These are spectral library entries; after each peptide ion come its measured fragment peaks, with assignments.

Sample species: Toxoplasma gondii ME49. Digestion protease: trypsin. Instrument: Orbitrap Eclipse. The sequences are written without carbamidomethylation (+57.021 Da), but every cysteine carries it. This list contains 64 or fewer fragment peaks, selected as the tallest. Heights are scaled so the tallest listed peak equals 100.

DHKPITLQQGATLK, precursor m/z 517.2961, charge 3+
101.071 26 Imm-Q
110.071 20 Imm-H
116.070 28
129.102 61 y1-H2O+
130.086 38 y1-NH3+
133.043 23
143.081 44
147.113 52 y1+
161.092 30
187.144 68
189.086 46
234.805 28
253.092 81 b2+
282.169 38
323.686 34
332.693 49
337.683 30 b6-H2O++
381.188 46 b3+
389.237 47
489.305 98 y5+
508.240 34
511.620 32 parent-NH3+++
599.339 32
600.332 71 y6-NH3+
610.372 68
617.362 88 y6+
643.327 30
644.329 37
645.344 32
649.882 31
667.309 30
705.248 34
728.394 82 y7-NH3+
745.422 100 y7+
781.355 43
845.368 84
858.506 39 y8+
1449.360 35
1550.200 38
Estimated probability: 99%

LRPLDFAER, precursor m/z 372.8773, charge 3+
84.044 3 Imm-E-H2O
84.081 5
86.091 4
86.096 60 Imm-L/I
112.086 4 Imm-R-NH3
115.087 8
116.070 6
120.081 100 Imm-F
129.102 11
130.086 6
147.113 7
158.092 10 y1-NH3+
173.092 6 int AE-CO
173.129 5
175.103 3
175.119 50 y1+
183.113 4
183.149 11 int PL-CO
185.104 4
185.164 4
186.124 6
187.145 5
191.117 4 int FA-CO
199.180 35
201.087 6 int AE
201.123 9
204.134 31
211.144 11 int PL
219.114 3 int FA
226.671 39
227.104 4
232.112 8
235.108 6
253.166 64 b2-NH3+
269.125 8
270.193 22 b2+
286.151 6 y2-H2O+
287.137 6 y2-NH3+
294.183 3
296.197 4
304.162 30 y2+
317.219 16
326.172 20 int PLD
339.250 7 a3+
340.162 6
358.171 4 y3-NH3+
367.246 4 b3+
375.199 68 y3+
410.287 4
418.267 13
419.268 14
427.235 3
452.334 12 a4+
480.330 8 b4+
482.271 9 int RPLD
517.334 14
518.338 29
522.266 33 y4+
523.373 14
595.356 75 b5+
630.419 4
631.421 12
637.296 11 y5+
742.416 4
Estimated probability: 99%

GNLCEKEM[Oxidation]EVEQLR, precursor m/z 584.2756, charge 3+
110.071 8
120.081 15
127.050 14
129.102 25
131.118 9
133.043 7 Imm-C(cam)
136.075 38
155.045 15 b2-NH3+
172.072 55 b2+
175.119 21 y1+
183.113 8
185.166 8
201.124 14
240.135 27 int EK-H2O
244.167 8
255.146 17
258.145 8 int EK
268.129 9 b3-NH3+
279.097 10
285.157 18 b3+
288.204 9 y2+
290.083 10 int CE
416.263 16 y3+
445.284 9
475.263 14
484.328 22
526.762 7
527.268 24
527.769 72
545.309 60 y4+
557.299 10
574.335 18
580.310 9
589.305 30 y9++
613.411 8
642.361 14
644.378 35 y5+
644.819 27 y10-H2O++
653.825 32 y10++
654.319 8
673.409 11
693.327 12
701.842 46 y11-CH4SO++
705.379 11
713.461 14
724.837 13 y11-H2O++
725.336 15 y11-NH3++
726.491 7
733.842 100 y11++
733.970 8
755.330 9
758.385 20 y12-CH4SO++
773.422 29 y6+
790.384 38 y12++
856.454 17 y7-CH4SO+
857.342 12
869.444 8
920.461 14 y7+
955.507 19
956.470 18
957.479 27
985.507 17 y8-CH4SO+
1049.502 22 y8+
1054.520 19
Estimated probability: 99%

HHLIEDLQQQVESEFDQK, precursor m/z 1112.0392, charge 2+
110.071 41 Imm-H
120.081 17 Imm-F
128.660 6
129.102 18 y1-H2O+
130.086 9 y1-NH3+
135.065 6
145.592 7
147.112 15 y1+
175.119 9
181.520 29
202.109 14
223.154 14 int HL-CO
239.151 9
240.098 10
240.134 10
247.130 11 a2+
251.150 14 int HL
257.126 10 int QQ
257.161 23 y2-H2O+
258.099 51
258.145 39 y2-NH3+
275.126 100 b2+
275.171 26 y2+
346.225 14
370.200 66 b3-H2O+
388.210 18 b3+
391.162 9 int FDQ
486.224 9
520.235 9 y4-NH3+
533.316 15
537.268 15 y4+
614.272 11
630.347 10
745.363 18 b6+
753.341 30 y6+
859.452 19
882.397 13 y7+
981.458 14 y8+
986.506 21 b8+
1092.473 11 y9-NH3+
1103.555 11
1115.575 13
1242.619 16 b10+
1243.627 17 b10+ M+1
1341.736 12
1949.903 12
Estimated probability: 99%